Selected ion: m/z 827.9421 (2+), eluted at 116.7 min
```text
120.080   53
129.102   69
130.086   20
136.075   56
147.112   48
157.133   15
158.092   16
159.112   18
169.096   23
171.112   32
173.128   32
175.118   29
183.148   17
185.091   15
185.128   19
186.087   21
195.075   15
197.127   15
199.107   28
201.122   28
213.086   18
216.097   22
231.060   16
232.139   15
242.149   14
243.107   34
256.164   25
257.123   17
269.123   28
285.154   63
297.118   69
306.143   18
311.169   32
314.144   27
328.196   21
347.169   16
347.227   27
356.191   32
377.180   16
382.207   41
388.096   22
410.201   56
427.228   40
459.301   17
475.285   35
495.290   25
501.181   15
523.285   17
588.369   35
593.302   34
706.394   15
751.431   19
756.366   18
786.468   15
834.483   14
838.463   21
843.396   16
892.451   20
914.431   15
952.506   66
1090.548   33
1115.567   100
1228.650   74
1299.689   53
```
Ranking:
1. LGNAALYNSYLQSLK - 99%
Modifications: none
Calculated monoisotopic mass: 1653.8726 Da
Share of listed intensity explained: 61%
Protein's organism: Sparus aurata
Residues the ladder does not order: L1-G2, S13-L14
Assigned peaks:
147.11,y1
347.23,y3
475.29,y4
588.37,y5
751.43,y6
838.46,y7
952.51,y8
1115.57,y9
1228.65,y10
1299.69,y11
171.11,b2
285.15,b3
356.19,b4
427.23,b5
129.10,y1-H2O
130.09,y1-NH3
410.20,b5-NH3
523.29,b6-NH3
328.20,a4
157.13,internal-AL-CO
158.09,internal-NA-CO
173.13,internal-SL-CO
185.13,internal-AL
186.09,internal-NA
201.12,internal-SL
216.10,internal-QS
242.15,internal-LQ
243.11,internal-GNA
256.16,internal-AAL
257.12,internal-NAA
314.14,internal-GNAA
136.08,imm(Y)

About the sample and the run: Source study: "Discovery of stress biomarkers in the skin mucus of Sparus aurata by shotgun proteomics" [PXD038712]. The sample under study is from Sparus aurata. Experimental condition: material: skin mucus; treatment: hypoxia. Proteolytic enzyme: trypsin. Instrument for these spectra: Q Exactive.